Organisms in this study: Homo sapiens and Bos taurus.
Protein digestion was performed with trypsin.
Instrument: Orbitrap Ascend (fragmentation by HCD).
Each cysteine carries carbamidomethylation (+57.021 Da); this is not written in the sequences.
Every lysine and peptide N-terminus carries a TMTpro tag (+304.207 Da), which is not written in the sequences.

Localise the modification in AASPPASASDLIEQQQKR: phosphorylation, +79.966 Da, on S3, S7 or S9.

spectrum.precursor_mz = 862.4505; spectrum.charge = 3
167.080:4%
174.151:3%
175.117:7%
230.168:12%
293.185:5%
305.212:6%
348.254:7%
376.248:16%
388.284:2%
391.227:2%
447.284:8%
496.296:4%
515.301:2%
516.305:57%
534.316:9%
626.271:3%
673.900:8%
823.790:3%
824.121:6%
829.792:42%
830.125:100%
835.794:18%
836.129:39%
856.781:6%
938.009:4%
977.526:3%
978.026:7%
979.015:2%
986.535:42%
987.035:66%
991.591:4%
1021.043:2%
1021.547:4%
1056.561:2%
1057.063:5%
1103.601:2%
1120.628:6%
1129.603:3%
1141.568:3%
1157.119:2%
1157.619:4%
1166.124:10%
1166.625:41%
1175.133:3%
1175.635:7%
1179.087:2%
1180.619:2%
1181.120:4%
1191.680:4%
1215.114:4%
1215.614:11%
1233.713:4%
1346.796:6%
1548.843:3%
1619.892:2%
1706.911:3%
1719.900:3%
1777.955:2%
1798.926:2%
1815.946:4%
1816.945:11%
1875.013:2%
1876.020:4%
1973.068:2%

The site of modification is S3; the peptide is AAS(ph)PPASASDLIEQQQKR. Compatible with y14++ at 938.009, y15++ at 986.535 and y12 at 1706.911: S3. Not compatible: S7. Evidence: y14++ at 938.009, y15++ at 986.535 and y10 at 1548.843. Fits S3. Does not fit S9.

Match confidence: 99%
Annotated peaks: 175.117 -> y1, 991.591 -> y5, 496.296 -> y5++, 1120.628 -> y6, 1233.713 -> y7, 1346.796 -> y8, 673.900 -> y8++, 1548.843 -> y10, 1619.892 -> y11, 1706.911 -> y12, 1777.955 -> y13, 1875.013 -> y14, 938.009 -> y14++, 986.535 -> y15++, 376.248 -> b1, 447.284 -> b2, 1103.601 -> y6-NH3, 977.526 -> y15-H2O++, 978.026 -> y15-NH3++, 1021.043 -> y16-H3PO4++, 1056.561 -> y17-H3PO4++, 516.305 -> b3-H3PO4, 1141.568 -> b10-H3PO4, 1157.119 -> b17-H3PO4++, 348.254 -> a1, 829.792 -> parent-H3PO4+++, 856.781 -> parent-NH3+++, 305.212 -> whole tag, 830.125 -> parent-H3PO4+++ isotope, 987.035 -> y15++ isotope, 1021.547 -> y16-H3PO4++ isotope, 1057.063 -> y17-H3PO4++ isotope, 1157.619 -> b17-H3PO4++ isotope, 1876.020 -> y14 isotope